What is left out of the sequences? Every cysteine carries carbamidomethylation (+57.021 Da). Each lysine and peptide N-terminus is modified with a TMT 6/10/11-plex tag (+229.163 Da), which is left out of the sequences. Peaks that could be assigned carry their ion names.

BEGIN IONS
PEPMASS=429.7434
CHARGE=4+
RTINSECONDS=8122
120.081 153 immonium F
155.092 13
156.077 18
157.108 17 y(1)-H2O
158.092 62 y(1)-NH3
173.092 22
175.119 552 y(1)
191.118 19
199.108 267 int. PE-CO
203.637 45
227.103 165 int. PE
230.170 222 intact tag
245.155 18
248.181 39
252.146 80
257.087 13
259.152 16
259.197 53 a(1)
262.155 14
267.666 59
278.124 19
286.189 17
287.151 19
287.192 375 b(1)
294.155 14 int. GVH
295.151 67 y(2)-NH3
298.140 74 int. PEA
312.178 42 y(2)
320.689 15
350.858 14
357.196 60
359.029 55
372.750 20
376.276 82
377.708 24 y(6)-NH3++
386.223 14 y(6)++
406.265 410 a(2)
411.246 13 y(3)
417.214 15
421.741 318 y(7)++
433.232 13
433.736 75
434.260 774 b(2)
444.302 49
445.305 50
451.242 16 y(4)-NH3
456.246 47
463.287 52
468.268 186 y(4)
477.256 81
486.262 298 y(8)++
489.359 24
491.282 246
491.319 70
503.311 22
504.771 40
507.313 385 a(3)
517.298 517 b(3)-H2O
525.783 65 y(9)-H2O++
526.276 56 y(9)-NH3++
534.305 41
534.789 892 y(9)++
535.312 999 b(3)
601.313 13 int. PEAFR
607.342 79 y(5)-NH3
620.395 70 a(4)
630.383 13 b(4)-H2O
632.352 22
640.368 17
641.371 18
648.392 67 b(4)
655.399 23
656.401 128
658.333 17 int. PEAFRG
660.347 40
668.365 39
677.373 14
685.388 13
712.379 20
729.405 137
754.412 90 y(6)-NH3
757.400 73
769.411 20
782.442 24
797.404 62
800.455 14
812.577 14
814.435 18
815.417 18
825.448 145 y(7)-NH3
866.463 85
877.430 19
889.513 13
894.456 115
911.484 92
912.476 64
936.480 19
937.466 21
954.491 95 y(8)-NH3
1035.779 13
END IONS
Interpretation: GFTIPEAFRGVHR - very high
Modifications: only the fixed ones | Chemical formula: C76[13C]4H123N22[15N]O19 | Precursor mass error: -1.5 ppm | Explained intensity: 74% | Bond coverage: 11 of 12 | Source protein: Chloride intracellular channel protein 1 (CLIC1, O00299) | Species: Homo sapiens | Stretches of unproven order: F8-R9

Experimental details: The sample was prepared from Homo sapiens. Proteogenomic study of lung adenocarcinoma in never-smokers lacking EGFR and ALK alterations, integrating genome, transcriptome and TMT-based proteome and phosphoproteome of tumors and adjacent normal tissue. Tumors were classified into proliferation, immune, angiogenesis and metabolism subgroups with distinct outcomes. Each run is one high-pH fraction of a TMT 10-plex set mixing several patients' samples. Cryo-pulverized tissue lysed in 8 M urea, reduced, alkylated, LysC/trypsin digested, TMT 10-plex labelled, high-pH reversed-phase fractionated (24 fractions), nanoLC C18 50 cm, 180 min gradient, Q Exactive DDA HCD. Sample details: material: lung tissue; clinical group: never-smoker lung adenocarcinoma without EGFR or ALK alteration; extract: tryptic peptides, high-pH reversed-phase fraction, global proteome; fraction: 19. Cleavage enzyme: trypsin. Acquired on Q Exactive with HCD.